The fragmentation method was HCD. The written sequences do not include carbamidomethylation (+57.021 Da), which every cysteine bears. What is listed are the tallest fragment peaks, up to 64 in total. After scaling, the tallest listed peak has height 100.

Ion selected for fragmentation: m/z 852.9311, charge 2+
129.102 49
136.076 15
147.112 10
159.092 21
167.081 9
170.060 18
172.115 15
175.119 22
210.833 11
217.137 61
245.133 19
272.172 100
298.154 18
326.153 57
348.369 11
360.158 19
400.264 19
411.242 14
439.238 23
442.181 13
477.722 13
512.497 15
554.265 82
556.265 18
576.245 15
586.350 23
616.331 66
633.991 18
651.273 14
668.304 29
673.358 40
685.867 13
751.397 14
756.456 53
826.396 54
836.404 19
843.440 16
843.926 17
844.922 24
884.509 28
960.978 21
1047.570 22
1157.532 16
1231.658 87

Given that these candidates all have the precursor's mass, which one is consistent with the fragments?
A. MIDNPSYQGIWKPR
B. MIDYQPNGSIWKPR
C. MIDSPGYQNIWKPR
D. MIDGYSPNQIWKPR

Best fit: A
The b and y ion matches total 12 for A, 8 for B, 7 for C and 7 for D.

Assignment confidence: 99%
Annotated peaks: Imm-Y 136.076; Imm-W 159.092; y(1) 175.119; a(2) 217.137; b(2) 245.133; y(2) 272.172; b(3) 360.158; y(3) 400.264; y(4) 586.350; y(10)++ 616.331; y(11)++ 673.358; y(6) 756.456; parent-H2O++ 843.926; y(7) 884.509; y(8) 1047.570; y(10) 1231.658